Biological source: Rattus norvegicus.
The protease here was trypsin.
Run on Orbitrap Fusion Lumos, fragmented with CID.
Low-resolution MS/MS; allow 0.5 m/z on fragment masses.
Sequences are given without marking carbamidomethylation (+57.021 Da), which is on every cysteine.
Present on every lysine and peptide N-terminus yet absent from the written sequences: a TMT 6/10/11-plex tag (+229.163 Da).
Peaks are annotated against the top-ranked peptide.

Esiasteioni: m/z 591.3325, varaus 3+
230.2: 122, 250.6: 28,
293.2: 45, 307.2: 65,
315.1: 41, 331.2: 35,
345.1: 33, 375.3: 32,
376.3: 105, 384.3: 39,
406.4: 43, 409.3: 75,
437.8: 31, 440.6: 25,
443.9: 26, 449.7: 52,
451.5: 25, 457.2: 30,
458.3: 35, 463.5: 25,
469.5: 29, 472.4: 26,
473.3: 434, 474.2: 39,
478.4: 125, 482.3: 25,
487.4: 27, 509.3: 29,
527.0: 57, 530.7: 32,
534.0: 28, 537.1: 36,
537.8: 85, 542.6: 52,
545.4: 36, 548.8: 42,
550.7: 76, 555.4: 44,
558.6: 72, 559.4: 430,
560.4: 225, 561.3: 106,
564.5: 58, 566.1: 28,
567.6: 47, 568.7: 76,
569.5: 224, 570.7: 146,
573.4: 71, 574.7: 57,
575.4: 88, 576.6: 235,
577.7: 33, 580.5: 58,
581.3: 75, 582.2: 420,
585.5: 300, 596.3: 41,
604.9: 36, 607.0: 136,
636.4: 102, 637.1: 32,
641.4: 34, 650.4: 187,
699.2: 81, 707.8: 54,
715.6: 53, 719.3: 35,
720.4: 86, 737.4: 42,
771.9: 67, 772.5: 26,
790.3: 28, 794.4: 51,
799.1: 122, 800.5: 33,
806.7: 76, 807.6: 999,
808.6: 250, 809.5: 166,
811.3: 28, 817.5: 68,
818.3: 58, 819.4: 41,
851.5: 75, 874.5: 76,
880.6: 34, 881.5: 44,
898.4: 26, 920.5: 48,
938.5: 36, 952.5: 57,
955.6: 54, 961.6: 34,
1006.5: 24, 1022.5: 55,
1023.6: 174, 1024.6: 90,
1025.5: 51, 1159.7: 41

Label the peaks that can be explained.
376.3 [y(1)] | 473.3 [y(2)] | 720.4 [y(4)] | 817.5 [y(5)] | 874.5 [y(6)] | 961.6 [y(7)] | 1159.7 [y(9)] | 898.4 [b(6)] | 955.6 [b(7)] | 478.4 [b(7)^2] | 607.0 [b(9)^2] | 650.4 [b(10)^2] | 699.2 [b(11)^2] | 474.2 [y(2) M+1]

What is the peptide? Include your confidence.
LRNPTSGPCSPK - confident

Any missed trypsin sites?
Missed after R2; count 1.

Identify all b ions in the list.
b6, b7, b9, b10 and b11.